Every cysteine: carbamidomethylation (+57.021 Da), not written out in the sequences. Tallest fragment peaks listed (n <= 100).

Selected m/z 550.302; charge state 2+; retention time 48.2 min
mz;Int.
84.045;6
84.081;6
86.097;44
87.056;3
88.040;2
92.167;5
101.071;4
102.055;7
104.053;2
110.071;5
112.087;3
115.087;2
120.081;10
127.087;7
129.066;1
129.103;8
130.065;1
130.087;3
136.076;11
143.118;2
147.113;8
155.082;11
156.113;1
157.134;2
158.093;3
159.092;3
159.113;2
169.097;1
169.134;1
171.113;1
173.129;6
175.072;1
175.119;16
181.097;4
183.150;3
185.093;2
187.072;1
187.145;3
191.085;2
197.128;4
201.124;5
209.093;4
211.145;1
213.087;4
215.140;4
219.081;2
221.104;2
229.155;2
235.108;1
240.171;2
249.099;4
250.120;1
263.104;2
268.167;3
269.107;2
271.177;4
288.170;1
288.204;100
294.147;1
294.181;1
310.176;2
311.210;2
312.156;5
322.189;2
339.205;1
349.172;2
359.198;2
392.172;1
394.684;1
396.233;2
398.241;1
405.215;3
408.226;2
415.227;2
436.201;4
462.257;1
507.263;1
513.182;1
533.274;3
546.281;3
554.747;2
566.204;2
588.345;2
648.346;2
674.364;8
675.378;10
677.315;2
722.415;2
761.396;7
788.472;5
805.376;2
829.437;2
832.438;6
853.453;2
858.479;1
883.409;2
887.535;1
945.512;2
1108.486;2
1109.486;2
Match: GPLASPAFSPR
Confidence: firm, 99%
Runners-up: none in contention
Formula: C50H78N14O14
Calculated mass: 1098.5822 Da
Backbone bonds with an ion: 5 of 10
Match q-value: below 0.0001
Protein: SH3 and multiple ankyrin repeat domains protein 3 (Shank3, Q4ACU6)
Observed mass: 1098.589 Da
Residues whose order the peaks leave open: G1-P2, P6-P10
Fragment matches:
ion	m/z
immonium L/I	86.10
immonium R-NH3	112.09
immonium F	120.08
a2	127.09
b2	155.08
y1-NH3	158.09
y1	175.12
a3	240.17
b3	268.17
a4	311.21
b4	339.21
b5-H2O	408.23
y6	674.36
y7	761.40
y8	832.44
y9	945.51

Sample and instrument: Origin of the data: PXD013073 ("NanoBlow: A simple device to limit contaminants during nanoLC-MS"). Material from Mus musculus was analysed. Conditions of this sample: material: brain tryptic digest; dose: 100 ng peptide injected. The peptides come from proteins digested with trypsin. MS2 spectra: HCD, acquired on Q Exactive.